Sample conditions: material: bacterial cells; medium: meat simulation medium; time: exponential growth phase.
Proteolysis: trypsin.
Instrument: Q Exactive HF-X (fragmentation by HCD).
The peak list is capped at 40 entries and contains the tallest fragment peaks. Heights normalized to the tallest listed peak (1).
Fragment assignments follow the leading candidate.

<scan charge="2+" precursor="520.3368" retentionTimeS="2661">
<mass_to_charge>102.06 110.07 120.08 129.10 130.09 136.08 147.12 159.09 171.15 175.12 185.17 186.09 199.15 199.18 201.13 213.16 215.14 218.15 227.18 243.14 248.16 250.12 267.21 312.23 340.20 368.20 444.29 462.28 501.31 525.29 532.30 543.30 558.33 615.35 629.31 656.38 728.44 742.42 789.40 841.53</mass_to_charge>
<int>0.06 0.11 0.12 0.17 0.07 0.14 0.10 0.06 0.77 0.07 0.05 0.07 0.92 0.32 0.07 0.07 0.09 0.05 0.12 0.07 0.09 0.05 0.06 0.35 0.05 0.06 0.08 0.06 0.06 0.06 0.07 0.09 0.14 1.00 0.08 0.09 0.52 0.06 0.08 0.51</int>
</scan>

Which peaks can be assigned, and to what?
  147.12 y1
  248.16 y2
  444.29 y4
  501.31 y5
  558.33 y6
  615.35 y7
  728.44 y8
  841.53 y9
  199.15 b2
  312.23 b3
  129.10 y1-H2O
  130.09 y1-NH3
  171.15 a2
  185.17 internal VL-CO
  199.18 internal LL-CO
  201.13 internal VT
  213.16 internal VL
  227.18 internal LL

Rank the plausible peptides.
VVLLGGGPVTK
Estimated probability: 99%
Probably mixed in: KQAQSLLEQWQAK [z=3] - y2 218.15, y4 532.30, b5 543.30, b6 656.38, y6 789.40